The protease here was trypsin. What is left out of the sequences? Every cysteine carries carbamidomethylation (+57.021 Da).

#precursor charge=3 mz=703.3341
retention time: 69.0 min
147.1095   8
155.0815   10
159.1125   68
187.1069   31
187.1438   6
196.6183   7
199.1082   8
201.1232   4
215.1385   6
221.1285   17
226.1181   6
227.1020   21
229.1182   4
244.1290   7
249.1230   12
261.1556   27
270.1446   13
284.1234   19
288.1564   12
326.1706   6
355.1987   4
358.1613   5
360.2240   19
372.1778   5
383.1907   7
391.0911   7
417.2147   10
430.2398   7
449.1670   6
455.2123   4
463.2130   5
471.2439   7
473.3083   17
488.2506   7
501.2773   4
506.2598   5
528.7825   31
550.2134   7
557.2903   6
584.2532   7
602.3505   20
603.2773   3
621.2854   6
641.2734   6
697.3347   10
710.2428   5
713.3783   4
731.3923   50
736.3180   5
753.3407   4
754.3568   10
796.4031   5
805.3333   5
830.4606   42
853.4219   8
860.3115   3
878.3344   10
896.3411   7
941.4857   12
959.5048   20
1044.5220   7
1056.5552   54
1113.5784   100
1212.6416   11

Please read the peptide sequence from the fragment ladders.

Charge 3+ and m/z 703.3341 put the neutral mass of the precursor at 2106.980 Da.

Stepping through the y ions from the C-terminus, beginning from water plus a proton (19.018):
y2 261.1556: +242.1378 = possibly E + L/I, or K + N
y3 360.2240: +99.0684 = V
y4 473.3083: +113.0843 = L/I
y5 602.3505: +129.0422 = E
y6 731.3923: +129.0418 = E
y7 830.4606: +99.0683 = V
y8 959.5048: +129.0442 = E
y9 1056.5552: +97.0504 = P
y10 1113.5784: +57.0232 = G
y11 1212.6416: +99.0632 = V
Whole peptide (MH+) minus the last y ion: 895.35 = an open gap

b ions in order from the N-terminus, measured from a proton (1.007):
b2 187.1069: +186.0996 = possibly S + V
b3 288.1564: +101.0495 = T
b5 506.2598: +218.1034 = possibly A + F
b6 621.2854: +115.0256 = tentatively D
b7 736.3180: +115.0326 = D
b8 896.3411: +160.0231 = C(+57.02)

Combined: [gap 186.0996]T[gap 218.1034][gap 115.0256]DCVGPEVEELV[gap 242.1378]. These steps give only the mass of each gap. Leu and Ile weigh the same, so both are written L.

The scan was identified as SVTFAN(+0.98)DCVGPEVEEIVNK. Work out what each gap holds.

- SV: calculated 186.100, observed 186.0996
- FA: calculated 218.106, observed 218.1034
- N(+0.98): calculated 115.027, observed 115.0256
- NK: calculated 242.138, observed 242.1378
Whole peptide: calculated 2106.978 Da, measured 2106.980.

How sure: 99%
Peak assignments: 1113.58: y10; 159.11: a2; 1056.56: y9; 731.39: y6; 830.46: y7; 187.11: b2; 528.78: y9²⁺; 261.16: y2; 227.10: int(PE); 602.35: y5; 959.50: y8; 360.22: y3; 284.12: int(GPE); 221.13: int(TF-CO); 473.31: y4; 270.14: b3-H2O; 941.49: y8-H2O; 249.12: int(TF); 288.16: b3; 1212.64: y11; 878.33: b8-H2O; 417.21: b4-H2O; 155.08: int(GP); 697.33: p-H2O³⁺; 199.11: int(PE-CO); 584.25: int(PEVEE); 383.19: int(VGPE); 471.24: int(VEEI); 896.34: b8; 244.13: y2-NH3; 488.25: b5-H2O; 391.09: int(N(+0.98)DC); 557.29: y10²⁺; 326.17: int(PEV); 621.29: b6; 449.17: int(FAN(+0.98)D); 736.32: b7; 506.26: b5; 358.16: int(EVE); 372.18: int(EEI); 229.12: int(EV); 455.21: int(PEVE); 201.12: int(VT); 713.38: y6-H2O; 603.28: b6-H2O